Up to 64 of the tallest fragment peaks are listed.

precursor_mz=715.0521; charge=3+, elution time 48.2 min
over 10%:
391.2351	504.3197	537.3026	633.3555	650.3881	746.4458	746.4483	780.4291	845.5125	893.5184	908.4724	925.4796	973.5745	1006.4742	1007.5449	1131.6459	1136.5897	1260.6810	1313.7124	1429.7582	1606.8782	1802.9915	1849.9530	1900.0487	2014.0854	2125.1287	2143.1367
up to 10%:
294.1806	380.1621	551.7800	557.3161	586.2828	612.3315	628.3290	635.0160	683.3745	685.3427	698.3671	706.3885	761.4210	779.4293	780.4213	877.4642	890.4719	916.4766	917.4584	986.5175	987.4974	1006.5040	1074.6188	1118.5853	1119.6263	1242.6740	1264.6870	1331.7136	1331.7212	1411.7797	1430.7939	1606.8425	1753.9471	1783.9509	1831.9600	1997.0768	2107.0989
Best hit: ENPPKELAGSLVEEIKDFK
ID confidence: almost certain, 99%
Modifications: none | Chemical formula: C96H155N23O32 | Theoretical neutral mass: 2142.1208 Da | Share of listed intensity explained: 46% | Stretches of unproven order: P4-A8, G9-L11, K16-D17, F18-K19
Labelled peaks: 294.1806 [y2], 537.3026 [y4], 633.3555 [y5-NH3], 650.3881 [y5], 761.4210 [y6-H2O], 779.4293 [y6], 780.4213 [y14-H2O(2+)], 908.4724 [y7], 916.4766 [b17-H2O(2+)], 925.4796 [b17(2+)], 1007.5449 [y8], 1118.5853 [b11-H2O], 1136.5897 [b11], 1264.6870 [y11], 1430.7939 [y13-H2O], 1606.8425 [b15], 1802.9915 [y16], 1849.9530 [b17], 1900.0487 [y17], 2014.0854 [y18], 2143.1367 [precursor]

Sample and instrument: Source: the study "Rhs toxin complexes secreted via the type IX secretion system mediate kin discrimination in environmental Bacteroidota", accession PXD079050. Sample source (organism): Chryseobacterium nematophagum. Sample conditions: material: culture supernatant (secreted proteins); time: overnight culture; extract: TCA precipitation. The proteins had been digested by trypsin. Instrument of acquisition: timsTOF HT.